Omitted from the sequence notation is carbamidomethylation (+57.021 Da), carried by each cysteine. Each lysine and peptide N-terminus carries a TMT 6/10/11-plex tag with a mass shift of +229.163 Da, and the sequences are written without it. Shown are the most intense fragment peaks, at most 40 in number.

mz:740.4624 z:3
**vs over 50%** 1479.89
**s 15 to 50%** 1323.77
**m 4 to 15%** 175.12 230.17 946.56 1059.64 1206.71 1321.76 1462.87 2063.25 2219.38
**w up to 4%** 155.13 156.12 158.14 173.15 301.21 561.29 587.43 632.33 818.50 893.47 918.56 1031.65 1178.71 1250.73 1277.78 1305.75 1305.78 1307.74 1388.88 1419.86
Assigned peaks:
301.21  b1
561.29  b3
632.33  b4
2219.38  precursor
230.17  tag ion
Suggested sequence: AMEAVAAQGKAKK
Posterior probability: 0.90
Backbone bonds with an ion: 3 of 12; Source protein: Phosphoglycerate mutase 1 (PGAM1, P18669); Species: Homo sapiens; Observed mass: 2218.365 Da; Order taken from the database: M2-E3, V5-K13

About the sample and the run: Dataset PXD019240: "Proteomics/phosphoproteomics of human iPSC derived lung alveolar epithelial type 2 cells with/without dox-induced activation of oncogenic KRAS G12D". The sample was sourced from Homo sapiens. Recorded for this sample: strain: iPSC line with NKX2-1 GFP and SFTPC tdTomato reporters; material: iPSC-derived alveolar epithelial type 2 cells; genotype: doxycycline-inducible KRAS G12D in AAVS1; extract: whole proteome; tmt mix: doxycycline vs vehicle. Digest: trypsin. Data acquired on Q Exactive HF-X. Processing: isotope clusters collapsed and converted to charge 1; other peaks left as measured.